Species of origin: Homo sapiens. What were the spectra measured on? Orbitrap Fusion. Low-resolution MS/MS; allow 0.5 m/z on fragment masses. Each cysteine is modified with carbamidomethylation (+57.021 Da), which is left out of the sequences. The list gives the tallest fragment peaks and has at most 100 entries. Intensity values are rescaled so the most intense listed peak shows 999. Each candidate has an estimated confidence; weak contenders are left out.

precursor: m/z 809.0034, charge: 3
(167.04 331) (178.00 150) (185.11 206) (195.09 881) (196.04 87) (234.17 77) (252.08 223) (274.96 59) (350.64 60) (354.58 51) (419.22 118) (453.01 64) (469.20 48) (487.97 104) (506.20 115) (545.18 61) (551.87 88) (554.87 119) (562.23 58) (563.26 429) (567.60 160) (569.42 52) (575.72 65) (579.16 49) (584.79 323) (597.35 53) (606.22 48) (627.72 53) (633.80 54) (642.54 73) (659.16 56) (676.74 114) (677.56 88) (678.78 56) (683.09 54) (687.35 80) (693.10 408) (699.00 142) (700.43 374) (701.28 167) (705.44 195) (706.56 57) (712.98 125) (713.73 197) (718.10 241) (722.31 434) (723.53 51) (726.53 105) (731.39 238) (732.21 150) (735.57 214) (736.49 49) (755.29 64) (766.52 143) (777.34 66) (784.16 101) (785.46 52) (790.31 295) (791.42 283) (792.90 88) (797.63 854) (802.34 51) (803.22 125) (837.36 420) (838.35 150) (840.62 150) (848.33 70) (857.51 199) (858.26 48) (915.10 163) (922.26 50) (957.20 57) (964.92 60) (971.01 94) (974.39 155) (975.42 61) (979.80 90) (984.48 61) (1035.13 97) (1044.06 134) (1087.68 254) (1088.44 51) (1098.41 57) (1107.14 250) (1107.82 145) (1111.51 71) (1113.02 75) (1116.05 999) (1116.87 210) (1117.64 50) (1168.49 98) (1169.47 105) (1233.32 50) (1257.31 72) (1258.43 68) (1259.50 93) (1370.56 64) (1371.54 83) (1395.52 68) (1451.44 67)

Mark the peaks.
a(2)+ = 167.04, y(1)+ = 185.11, b(2)+ = 195.09, b(3)-H2O+ = 234.17, b(3)+ = 252.08, y(6)++ = 350.64, y(7)++ = 419.22, y(8)++ = 487.97, y(4)+ = 506.20, y(5)-H2O+ = 545.18, y(5)+ = 563.26, b(6)-H2O+ = 579.16, y(10)++ = 584.79, b(6)+ = 597.35, y(12)-H2O++ = 676.74, y(6)+ = 700.43, y(6)+ isotope = 701.28, b(14)++ or y(13)-H2O++ = 726.53, y(13)++ = 735.57, y(21)+++ = 790.31, y(14)++ = 792.90, p-H2O+++ = 803.22, y(7)+ = 837.36, y(7)+ isotope = 838.35, y(15)-H2O++ = 848.33, y(15)++ = 857.51, y(16)++ = 915.10, y(8)+ = 974.39, y(8)+ isotope = 975.42, y(17)++ = 979.80, y(18)-H2O++ = 1035.13, y(18)++ = 1044.06, y(19)++ = 1087.68, y(20)-H2O++ = 1107.14, y(9)+ = 1111.51, y(20)++ = 1116.05, y(10)+ = 1168.49, b(12)+ = 1257.31, b(12)+ isotope = 1258.43, y(12)+ = 1370.56, b(14)+ = 1451.44

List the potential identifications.
GHGSEEDEDVSDGHHHHGPSHR[Label:13C(6)15N(4)]
Confidence in the match: 99%
Also possible: none close